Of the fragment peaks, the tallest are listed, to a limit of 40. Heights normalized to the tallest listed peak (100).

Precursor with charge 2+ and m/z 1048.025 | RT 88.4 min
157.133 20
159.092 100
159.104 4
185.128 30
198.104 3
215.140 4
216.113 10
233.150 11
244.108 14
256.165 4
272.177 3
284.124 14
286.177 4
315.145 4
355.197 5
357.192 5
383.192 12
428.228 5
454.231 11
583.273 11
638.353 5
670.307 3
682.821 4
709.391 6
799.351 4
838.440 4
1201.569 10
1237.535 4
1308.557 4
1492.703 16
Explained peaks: 233.15: y2 +LT, 185.13: b2 +AL, 256.17: b3 +A, 638.35: b7, 709.39: b8 +A, 838.44: b9 +E, 1201.57: b12 +SEF, 1492.70: b15 +YAG, 215.14: y2-H2O, 286.18: y3-H2O, 157.13: a2, 216.11: GW-CO internal, 244.11: GW internal, 284.12: PAD internal, 315.15: AGW internal, 357.19: GWI internal, 383.19: PADV internal, 428.23: AGWI internal, 454.23: PADVA internal, 583.27: PADVAE internal, 159.09: immonium W
Best match: ALAPADVAESEFYAGWIALT 0.90
PTMs: none; Bond coverage: 8 of 19; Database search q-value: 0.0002; Source protein: Soluble lytic murein transglycosylase SdpA (sdpA, A0A0H3C7P1); Location: 332-351; Organism: Caulobacter vibrioides; Observed mass: 2094.035 Da; Termini: one end was not made by the enzyme

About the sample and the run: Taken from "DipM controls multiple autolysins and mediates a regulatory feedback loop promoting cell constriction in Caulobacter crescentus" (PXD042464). The sample analysed here came from Caulobacter vibrioides. Recorded for this sample: strain: NA1000 derivative; material: cells; extract: anti-FLAG co-immunoprecipitation after formaldehyde crosslinking. The protein sample was treated with trypsin for digestion. The measurements used Q Exactive Plus as the mass spectrometer and HCD for fragmentation.